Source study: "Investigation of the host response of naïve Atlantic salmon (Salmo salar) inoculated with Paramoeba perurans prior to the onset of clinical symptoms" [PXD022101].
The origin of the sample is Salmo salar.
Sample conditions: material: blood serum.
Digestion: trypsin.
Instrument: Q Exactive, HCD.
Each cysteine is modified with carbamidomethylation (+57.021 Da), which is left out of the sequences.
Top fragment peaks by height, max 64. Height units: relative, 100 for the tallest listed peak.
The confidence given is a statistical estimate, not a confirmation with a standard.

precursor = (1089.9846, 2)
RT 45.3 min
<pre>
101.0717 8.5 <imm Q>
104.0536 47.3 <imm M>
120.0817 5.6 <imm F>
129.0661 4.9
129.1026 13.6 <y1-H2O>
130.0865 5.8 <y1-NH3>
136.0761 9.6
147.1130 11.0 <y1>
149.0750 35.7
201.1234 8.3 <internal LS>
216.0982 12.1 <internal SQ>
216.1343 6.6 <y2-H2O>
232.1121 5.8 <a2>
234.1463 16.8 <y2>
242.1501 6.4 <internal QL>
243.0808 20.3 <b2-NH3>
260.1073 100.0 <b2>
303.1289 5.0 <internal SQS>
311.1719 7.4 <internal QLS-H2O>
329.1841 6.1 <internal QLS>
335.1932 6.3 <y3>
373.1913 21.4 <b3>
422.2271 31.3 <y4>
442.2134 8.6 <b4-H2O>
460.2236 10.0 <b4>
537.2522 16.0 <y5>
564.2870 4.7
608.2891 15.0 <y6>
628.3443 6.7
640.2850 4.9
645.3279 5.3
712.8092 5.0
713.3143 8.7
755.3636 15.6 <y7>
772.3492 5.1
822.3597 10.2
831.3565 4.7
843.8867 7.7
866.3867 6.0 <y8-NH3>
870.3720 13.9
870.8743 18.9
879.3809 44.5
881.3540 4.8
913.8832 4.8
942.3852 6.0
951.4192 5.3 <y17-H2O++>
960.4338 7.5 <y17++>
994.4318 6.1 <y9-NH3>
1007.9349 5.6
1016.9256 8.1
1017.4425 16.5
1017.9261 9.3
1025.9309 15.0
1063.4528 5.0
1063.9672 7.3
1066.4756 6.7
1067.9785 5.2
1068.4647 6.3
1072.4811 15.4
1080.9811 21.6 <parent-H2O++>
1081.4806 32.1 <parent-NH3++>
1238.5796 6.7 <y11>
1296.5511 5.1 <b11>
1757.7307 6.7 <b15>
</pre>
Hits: {"MQLSQSLDNLQQFADSTSK and a calcium ion in place of two protons (+37.947 Da), position not fixed by the fragments": "probable, 90%"}
Measured neutral mass: 2177.955 Da